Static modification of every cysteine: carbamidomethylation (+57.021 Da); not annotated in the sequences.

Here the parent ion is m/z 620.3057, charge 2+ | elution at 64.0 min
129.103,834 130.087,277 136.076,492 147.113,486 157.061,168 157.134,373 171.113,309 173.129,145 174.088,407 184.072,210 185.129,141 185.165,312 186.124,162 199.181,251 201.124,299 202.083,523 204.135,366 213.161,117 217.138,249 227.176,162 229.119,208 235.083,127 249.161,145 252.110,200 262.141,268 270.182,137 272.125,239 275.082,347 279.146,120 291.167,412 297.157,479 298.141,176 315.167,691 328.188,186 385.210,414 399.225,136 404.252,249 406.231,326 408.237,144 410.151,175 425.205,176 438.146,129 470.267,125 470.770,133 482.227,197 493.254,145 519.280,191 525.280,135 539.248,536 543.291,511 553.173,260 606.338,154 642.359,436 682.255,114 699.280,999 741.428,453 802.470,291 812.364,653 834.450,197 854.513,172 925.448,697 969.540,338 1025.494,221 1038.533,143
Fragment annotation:
y1	147.11
y2	262.14
y3	425.21
y4	482.23
y5	539.25
y6	699.28
y7	812.36
y8	925.45
y9	1038.53
b2	202.08
b3	315.17
y1-H2O	129.10
y1-NH3	130.09
y6-NH3	682.26
b2-H2O	184.07
b3-H2O	297.16
b3-NH3	298.14
a2	174.09
int(CGG)	275.08
int(CGGY)	438.15
imm(Y)	136.08
Best match: NSILICGGYDK 99%
Modifications: only the fixed ones
Mass error: +0.3 ppm
Bond coverage: 9 of 10
Order not shown by the fragments: N1-S2
Likely interfering peptide: AINHGLIDLSGK, 2+, precursor 619.35. Ions: b2 185.13, y2 204.14, y3 291.17, y4 404.25, b5 493.25, y5 519.28, b6 606.34, y8 802.47, b8 834.45

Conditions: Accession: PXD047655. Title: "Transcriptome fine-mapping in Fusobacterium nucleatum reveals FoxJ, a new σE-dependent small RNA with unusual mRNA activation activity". The sample was sourced from Fusobacterium nucleatum subsp. nucleatum ATCC 23726. Sample conditions: strain: ATCC 23726; material: cells; genome: NZ_CP028109.1. The sample was digested using trypsin. How were the spectra acquired? On Orbitrap Fusion, using HCD.